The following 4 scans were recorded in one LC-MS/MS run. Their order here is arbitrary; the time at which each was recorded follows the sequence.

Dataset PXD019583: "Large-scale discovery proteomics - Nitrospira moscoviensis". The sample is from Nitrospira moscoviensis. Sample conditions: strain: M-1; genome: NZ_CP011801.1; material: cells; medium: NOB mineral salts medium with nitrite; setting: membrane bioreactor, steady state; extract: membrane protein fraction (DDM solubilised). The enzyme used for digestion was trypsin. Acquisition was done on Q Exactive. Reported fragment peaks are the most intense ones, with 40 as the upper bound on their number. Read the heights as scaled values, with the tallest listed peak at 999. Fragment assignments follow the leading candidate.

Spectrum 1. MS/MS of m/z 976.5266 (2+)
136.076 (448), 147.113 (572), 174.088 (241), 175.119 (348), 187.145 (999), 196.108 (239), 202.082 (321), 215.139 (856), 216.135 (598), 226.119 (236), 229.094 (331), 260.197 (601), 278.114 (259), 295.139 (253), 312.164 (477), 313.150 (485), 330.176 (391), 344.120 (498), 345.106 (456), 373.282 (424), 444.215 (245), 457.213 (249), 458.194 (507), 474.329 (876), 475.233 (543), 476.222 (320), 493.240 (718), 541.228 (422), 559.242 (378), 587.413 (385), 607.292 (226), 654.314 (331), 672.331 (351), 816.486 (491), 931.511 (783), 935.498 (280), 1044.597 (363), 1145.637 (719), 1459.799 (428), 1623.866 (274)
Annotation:
mz,ion
147.113,y1+ +K
260.197,y2+ +L
373.282,y3+ +L
474.329,y4+ +T
587.413,y5+ +I
816.486,y7+ +ND
931.511,y8+ +N(deam)
1044.597,y9+ +I
1145.637,y10+ +T
1459.799,y13+ +NSL
202.082,b2+ +NS
330.176,b3+ +K
493.240,b4+ +Y
607.292,b5+ +N
312.164,b3-H2O+
313.150,b3-NH3+
475.233,b4-H2O+
174.088,a2+
187.145,int(LT-CO)
215.139,int(LT)
216.135,int(SK)
278.114,int(YN)
345.106,int(N(deam)ND)
136.076,immonium Y
Candidates:
  NSKYNSLTIN(deam)NDITLLK (probable)
Elution time: 27.6 minutes

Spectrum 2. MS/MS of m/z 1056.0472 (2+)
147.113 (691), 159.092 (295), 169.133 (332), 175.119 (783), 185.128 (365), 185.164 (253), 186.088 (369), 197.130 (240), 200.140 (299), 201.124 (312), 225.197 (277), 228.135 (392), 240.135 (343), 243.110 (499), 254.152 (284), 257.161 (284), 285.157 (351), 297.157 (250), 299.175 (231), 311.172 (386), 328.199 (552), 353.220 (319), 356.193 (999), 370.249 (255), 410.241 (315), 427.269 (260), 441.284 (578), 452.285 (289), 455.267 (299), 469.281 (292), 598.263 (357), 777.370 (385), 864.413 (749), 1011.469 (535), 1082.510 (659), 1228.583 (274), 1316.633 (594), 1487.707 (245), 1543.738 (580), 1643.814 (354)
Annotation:
mz,ion
147.113,y1+ +K
777.370,y8+
864.413,y9+ +S
1011.469,y10+ +F
1082.510,y11+ +A
1316.633,y13+ +AY
1543.738,y16+ +GGL
185.128,b2+ +AI
299.175,b4+ +GG
356.193,b5+ +G
469.281,b6+ +I
200.140,y2-H2O+
201.124,y2-NH3+
328.199,a5+
441.284,a6+
228.135,int(IGG)
285.157,int(IGGG)
Candidates:
  AIGGGIVGGLAYAFSGGSEQTAK (confident)
Elution time: 35.6 minutes

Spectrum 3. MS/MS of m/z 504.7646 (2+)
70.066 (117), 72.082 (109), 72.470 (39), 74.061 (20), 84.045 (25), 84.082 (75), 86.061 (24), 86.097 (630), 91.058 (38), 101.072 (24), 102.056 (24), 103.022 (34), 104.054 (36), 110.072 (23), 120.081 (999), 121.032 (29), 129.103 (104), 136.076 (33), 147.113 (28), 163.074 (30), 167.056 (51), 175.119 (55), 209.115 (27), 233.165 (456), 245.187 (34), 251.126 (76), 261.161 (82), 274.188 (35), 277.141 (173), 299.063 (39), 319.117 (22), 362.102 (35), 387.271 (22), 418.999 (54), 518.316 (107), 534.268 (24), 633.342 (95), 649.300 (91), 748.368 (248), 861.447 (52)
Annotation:
mz,ion
274.188,y2+ +RV
387.271,y3+ +L
518.316,y4+ +M
633.342,y5+ +D
748.368,y6+ +D
861.447,y7+ +L
261.161,b2+ +FL
233.165,a2+
362.102,int(DDM)
72.082,immonium V
86.097,immonium L/I
104.054,immonium M
120.081,immonium F
Candidates:
  FLDDMLRV (confident)
Elution time: 31.8 minutes

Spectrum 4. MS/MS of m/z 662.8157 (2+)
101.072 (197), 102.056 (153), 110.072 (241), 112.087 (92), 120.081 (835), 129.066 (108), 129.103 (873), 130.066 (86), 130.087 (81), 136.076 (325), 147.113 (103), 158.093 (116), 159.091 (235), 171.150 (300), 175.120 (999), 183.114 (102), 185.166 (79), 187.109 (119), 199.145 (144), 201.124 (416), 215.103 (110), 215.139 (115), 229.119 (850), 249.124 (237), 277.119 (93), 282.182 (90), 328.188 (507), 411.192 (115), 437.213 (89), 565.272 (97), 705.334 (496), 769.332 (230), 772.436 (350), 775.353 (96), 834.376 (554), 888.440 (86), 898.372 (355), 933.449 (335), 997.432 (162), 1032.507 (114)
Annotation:
mz,ion
175.120,y1+ +R
437.213,y3+ +FD
565.272,y4+ +Q
769.332,y6+ +GM(ox)
898.372,y7+ +E
997.432,y8+ +V
229.119,b2+ +LD
328.188,b3+ +V
158.093,y1-NH3+
705.334,y6-CH4SO+
834.376,y7-CH4SO+
933.449,y8-CH4SO+
1032.507,y9-CH4SO+
201.124,a2+
171.150,int(VV-CO)
187.109,int(DV-CO)
199.145,int(VV)
215.103,int(DV)
101.072,immonium Q
102.056,immonium E
112.087,immonium R-NH3
120.081,immonium F
Candidates:
  LDVVEGM(ox)QFDR (confident)
Elution time: 20.5 minutes